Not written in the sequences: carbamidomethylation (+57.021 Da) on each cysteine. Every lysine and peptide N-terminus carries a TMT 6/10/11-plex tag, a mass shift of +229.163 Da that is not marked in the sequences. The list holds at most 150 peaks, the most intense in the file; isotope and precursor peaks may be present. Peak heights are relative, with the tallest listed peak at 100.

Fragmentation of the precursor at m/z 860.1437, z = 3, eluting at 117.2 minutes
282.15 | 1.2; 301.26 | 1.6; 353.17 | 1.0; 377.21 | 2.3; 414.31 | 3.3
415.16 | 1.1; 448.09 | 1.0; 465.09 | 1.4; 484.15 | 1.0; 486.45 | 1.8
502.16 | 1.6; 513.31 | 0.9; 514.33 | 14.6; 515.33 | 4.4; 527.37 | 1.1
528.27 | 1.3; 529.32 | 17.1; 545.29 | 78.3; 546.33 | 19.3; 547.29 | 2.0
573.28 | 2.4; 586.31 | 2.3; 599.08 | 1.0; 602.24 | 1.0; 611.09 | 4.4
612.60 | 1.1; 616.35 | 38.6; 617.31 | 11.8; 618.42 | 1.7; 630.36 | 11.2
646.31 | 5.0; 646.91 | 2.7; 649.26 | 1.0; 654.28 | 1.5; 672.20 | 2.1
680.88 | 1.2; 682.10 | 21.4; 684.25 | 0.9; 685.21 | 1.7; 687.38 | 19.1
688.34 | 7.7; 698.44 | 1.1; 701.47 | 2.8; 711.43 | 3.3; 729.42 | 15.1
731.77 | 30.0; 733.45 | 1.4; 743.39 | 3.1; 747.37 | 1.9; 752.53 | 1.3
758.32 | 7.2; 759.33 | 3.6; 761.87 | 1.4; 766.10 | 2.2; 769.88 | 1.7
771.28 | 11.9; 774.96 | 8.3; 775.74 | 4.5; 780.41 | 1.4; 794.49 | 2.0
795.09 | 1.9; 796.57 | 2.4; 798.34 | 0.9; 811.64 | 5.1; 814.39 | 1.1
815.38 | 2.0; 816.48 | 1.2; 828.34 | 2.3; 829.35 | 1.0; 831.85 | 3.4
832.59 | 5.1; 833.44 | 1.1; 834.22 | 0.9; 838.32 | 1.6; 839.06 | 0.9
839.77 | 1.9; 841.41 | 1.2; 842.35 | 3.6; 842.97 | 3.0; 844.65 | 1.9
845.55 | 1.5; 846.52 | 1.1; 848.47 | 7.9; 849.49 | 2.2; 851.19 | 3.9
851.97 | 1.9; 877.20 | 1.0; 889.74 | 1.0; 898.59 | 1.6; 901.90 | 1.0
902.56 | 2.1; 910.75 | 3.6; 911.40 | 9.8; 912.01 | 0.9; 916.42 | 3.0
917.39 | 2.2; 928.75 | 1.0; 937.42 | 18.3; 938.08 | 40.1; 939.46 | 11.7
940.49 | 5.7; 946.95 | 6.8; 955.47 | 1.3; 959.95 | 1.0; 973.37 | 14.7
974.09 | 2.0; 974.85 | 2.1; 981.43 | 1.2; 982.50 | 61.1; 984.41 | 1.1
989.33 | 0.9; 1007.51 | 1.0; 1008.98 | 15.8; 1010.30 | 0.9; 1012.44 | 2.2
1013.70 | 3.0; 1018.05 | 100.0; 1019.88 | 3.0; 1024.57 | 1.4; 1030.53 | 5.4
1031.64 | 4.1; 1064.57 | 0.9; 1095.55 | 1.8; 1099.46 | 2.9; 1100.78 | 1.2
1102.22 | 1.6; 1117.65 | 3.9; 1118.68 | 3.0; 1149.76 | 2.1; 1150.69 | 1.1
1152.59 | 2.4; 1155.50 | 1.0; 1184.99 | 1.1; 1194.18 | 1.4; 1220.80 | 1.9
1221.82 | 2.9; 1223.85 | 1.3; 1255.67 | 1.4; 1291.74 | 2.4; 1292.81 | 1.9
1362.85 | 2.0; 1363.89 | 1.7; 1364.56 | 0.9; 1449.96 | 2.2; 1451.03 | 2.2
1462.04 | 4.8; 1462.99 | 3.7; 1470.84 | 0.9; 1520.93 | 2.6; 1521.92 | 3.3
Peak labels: y3 (377.21); y5 (545.29); y6 (616.35); y7 (687.38); y8 (758.32); y10 (916.42); y12 (1030.53); y13 (1117.65); b3 (514.33); b7 (939.46); b9 (1149.76); b11 (1291.74); b12 (1362.85); b12++ (682.10); b13++ (731.77); b14++ (774.96); b18++ (911.40); b20++ (982.50); b21++ (1018.05); b19-H2O++ (937.42); y11 or b20-H2O++ (973.37); b21-H2O++ or b21-NH3++ (1008.98); b3 M+1 (515.33); y5 M+1 (546.33); y6 M+1 (617.31); y7 M+1 (688.34); y8 M+1 (759.33); y10 M+1 (917.39); b7 M+1 (940.49); y12 M+1 (1031.64); y13 M+1 (1118.68); b9 M+1 (1150.69); b11 M+1 (1292.81); b12 M+1 (1363.89)
Candidate peptides: {"QGVPSLQPIAAAVSGGGTAAAPATTR": "very strong"}
Modifications: only the fixed ones
Chemical formula: C108[13C]4H189N32[15N]O36
Theoretical neutral mass: 2577.4078 Da
Share of listed intensity explained: 63%
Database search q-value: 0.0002
From protein: Uncharacterized protein (PAPYR_5221, A0ABQ8UI81)
Order taken from the database: Q1-V3, P4-Q7, P8-I9, G17-T18, P22-A23, T24-R26

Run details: The sample originates from Paratrimastix pyriformis. Sample details: material: cells; tmt channels: differential centrifugation subcellular fractions (LOPIT). Protein digestion was performed with trypsin. Instrument: Orbitrap Fusion; fragmentation: CID. Fragments were measured at unit resolution, so match them within 0.5 m/z.